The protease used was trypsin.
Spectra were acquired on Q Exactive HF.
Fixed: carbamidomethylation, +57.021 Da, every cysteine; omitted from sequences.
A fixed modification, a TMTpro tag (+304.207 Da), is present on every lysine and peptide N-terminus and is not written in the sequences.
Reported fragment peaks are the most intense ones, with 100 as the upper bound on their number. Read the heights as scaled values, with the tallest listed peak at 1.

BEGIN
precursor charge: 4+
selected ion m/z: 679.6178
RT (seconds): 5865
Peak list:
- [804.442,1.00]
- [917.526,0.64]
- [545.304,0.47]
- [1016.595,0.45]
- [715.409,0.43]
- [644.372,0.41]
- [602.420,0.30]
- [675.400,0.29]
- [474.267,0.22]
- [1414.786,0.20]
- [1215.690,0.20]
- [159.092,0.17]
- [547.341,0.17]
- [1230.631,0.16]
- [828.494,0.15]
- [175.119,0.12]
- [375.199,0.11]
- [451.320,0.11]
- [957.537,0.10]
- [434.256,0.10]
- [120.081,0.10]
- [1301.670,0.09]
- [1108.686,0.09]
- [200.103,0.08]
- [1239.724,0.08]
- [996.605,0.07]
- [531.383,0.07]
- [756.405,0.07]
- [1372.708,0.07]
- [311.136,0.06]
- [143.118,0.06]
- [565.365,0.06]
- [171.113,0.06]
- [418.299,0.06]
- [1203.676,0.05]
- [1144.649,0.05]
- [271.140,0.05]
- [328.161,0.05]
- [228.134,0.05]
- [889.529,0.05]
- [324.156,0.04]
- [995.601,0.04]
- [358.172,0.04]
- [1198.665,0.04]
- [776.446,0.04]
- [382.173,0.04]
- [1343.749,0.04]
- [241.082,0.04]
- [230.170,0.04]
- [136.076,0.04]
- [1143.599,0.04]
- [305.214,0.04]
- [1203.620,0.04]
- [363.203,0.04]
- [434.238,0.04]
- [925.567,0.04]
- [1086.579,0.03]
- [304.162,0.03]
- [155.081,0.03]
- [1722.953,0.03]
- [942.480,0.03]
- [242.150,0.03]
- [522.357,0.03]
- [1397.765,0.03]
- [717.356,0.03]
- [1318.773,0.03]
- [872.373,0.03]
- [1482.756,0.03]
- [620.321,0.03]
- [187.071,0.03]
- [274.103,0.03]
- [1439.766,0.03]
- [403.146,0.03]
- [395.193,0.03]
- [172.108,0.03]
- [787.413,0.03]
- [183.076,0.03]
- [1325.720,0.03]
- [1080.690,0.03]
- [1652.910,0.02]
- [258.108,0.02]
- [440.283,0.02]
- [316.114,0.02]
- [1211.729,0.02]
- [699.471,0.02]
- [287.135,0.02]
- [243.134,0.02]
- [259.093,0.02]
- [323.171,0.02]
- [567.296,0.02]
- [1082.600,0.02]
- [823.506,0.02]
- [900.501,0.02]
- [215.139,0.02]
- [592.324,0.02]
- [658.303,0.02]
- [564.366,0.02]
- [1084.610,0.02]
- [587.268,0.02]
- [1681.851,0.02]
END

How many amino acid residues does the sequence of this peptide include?
23 residues.

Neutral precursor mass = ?
2714.442 Da; that is (m/z − 1.00728) times 4.

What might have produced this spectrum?
  ELQELVQAQAASGEELAVAVAER | 99%

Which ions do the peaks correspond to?
b4 (804.442); b5 (917.526); y5 (545.304); b6 (1016.595); y7 (715.409); y6 (644.372); b3 (675.400); y4 (474.267); b10 (1414.786); b8 (1215.690); b2 (547.341); y12 (1230.631); y8 (828.494); y1 (175.119); y3 (375.199); y9 (957.537); b1 (434.256); y13 (1301.670); internal-QA (200.103); y14 (1372.708); internal-AV-CO (143.118); internal-AV (171.113); b7 (1144.649); internal-AQA (271.140); internal-QAQ (328.161); internal-VQ (228.134); a5 (889.529); y3-NH3 (358.172); b8-NH3 (1198.665); a4 (776.446); b9 (1343.749); internal-EE-H2O (241.082); y11 (1143.599); cleaved tag (305.214); y10 (1086.579); y2 (304.162); internal-LQ (242.150); b10-NH3 (1397.765); y15-H2O (1482.756); internal-GE (187.071); internal-SGE (274.103); internal-SGEE (403.146); internal-QA-CO (172.108); b4-NH3 (787.413); internal-QE (258.108); internal-GEE (316.114); y2-NH3 (287.135); internal-EL (243.134); internal-EE (259.093); b5-NH3 (900.501); internal-EL-CO (215.139); y17-H2O (1681.851)

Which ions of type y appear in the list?
y1, y2, y3, y4, y5, y6, y7, y8, y9, y10, y11, y12, y13 and y14.

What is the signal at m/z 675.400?
The signal at m/z 675.400 corresponds to b3, namely the first 3 residues (ELQ), charge 1+.

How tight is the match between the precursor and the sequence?
The theoretical m/z is 679.6176, which gives an error of +0.4 ppm.

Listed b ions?
b1, b2, b3, b4, b5, b6, b7, b8, b9 and b10.